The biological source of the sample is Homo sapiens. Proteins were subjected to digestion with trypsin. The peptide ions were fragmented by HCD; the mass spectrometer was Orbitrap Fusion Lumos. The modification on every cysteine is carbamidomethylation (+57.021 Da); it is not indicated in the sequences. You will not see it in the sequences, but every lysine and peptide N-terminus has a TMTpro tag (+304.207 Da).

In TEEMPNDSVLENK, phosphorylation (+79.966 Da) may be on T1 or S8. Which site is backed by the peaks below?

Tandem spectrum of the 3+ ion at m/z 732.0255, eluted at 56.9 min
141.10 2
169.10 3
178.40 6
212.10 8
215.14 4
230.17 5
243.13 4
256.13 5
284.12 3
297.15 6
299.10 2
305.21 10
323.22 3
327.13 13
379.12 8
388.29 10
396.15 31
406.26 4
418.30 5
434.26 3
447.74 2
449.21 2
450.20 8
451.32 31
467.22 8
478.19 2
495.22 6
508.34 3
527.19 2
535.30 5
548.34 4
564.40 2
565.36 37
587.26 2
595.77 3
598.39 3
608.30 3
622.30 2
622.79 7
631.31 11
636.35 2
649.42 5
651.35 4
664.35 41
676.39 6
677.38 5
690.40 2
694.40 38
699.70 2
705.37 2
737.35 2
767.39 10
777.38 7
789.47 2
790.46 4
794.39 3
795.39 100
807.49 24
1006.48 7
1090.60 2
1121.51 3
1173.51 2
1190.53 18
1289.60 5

The modification is located at S8, i.e. TEEMPNDS(ph)VLENK. The fragment evidence, b3 at 664.35, b4 at 795.39 and b6 at 1006.48, agrees with S8 but not with T1.

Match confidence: very high, 99%
Fragment ions:
451.32  y1
565.36  y2
694.40  y3
807.49  y4
406.26  b1
535.30  b2
664.35  b3
795.39  b4
1006.48  b6
1121.51  b7
548.34  y2-NH3
676.39  y3-H2O
677.38  y3-NH3
789.47  y4-H2O
790.46  y4-NH3
1090.60  y7-H3PO4
651.35  y9-H3PO4 2+
777.38  b4-H2O
1190.53  b8-H3PO4
1289.60  b9-H3PO4
636.35  a3
767.39  a4
212.10  int PN
215.14  int LE-CO
243.13  int LE
327.13  int PND
305.21  cleaved tag